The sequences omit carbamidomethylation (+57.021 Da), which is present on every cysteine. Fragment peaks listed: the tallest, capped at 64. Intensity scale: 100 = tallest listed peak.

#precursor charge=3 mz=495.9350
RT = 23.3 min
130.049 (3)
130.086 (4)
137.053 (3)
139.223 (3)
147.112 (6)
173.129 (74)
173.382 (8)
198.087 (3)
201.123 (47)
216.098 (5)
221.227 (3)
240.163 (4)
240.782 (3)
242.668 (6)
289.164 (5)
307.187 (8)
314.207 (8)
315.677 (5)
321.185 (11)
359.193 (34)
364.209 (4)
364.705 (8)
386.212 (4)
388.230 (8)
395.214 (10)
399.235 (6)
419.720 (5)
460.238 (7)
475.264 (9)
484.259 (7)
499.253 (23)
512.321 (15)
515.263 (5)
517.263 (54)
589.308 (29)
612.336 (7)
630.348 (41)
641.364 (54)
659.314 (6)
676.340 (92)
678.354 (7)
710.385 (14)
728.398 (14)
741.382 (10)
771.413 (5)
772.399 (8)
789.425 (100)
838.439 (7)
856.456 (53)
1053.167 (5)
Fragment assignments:
147.112  y1 +K
359.193  y3 +PD
460.238  y4 +T
517.263  y5 +G
630.348  y6 +L
315.677  y6^2
399.235  b3 +LRE
512.321  b4 +L
641.364  b5 +E
321.185  b5^2
728.398  b6 +S
364.705  b6^2
856.456  b7 +Q
130.086  y1-NH3
499.253  y5-H2O
612.336  y6-H2O
741.382  y7-NH3
710.385  b6-H2O
838.439  b7-H2O
198.087  SQ-H2O internal
216.098  SQ internal
Candidate peptides:
1) LRELESQLGTPDK: confident
Formula: C63H108N18O23; Monoisotopic mass: 1484.7835 Da; Explained intensity: 44%; Bonds covered: 9 of 12; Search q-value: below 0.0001; Protein: NAD-specific glutamate dehydrogenase (gdhB, A0A0D8FYP6); Protein positions: 21-33

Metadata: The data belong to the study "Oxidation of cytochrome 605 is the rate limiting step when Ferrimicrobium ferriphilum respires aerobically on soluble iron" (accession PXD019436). Species: Ferrimicrobium acidiphilum DSM 19497. Conditions of this sample: strain: DSM 19497; material: cells. Digestion: trypsin. The peptide ions were fragmented by HCD; the mass spectrometer was Orbitrap Fusion.